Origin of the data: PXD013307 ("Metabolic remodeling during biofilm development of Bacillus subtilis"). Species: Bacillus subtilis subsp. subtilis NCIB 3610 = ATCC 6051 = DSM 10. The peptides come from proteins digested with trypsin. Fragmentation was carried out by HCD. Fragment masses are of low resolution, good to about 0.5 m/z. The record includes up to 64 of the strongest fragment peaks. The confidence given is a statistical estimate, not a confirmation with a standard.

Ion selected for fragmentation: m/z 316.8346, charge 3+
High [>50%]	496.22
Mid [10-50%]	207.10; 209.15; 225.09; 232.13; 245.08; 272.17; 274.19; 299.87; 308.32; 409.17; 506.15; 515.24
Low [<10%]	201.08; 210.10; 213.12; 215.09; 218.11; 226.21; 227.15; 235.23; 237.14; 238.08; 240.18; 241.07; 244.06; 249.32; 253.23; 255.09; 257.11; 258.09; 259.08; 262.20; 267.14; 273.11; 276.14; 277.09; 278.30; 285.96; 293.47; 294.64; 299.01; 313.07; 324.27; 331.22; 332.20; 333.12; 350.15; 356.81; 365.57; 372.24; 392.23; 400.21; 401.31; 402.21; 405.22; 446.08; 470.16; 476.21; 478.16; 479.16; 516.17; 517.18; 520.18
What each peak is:
y2 +EK	276.14
y4 +HG	470.16
b2 +HV	237.14
b3 +L	350.15
b4 +E	479.16
b5^2 +H	308.32
b3-H2O	332.20
a2	209.15
Suggested sequence: HVLEHGEK (95%)
Modifications: none | Elemental formula: C41H65N13O13 | Bond coverage: 5 of 7 | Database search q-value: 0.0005 | Protein match: Thymidylate synthase 2 (thyA2, P11044)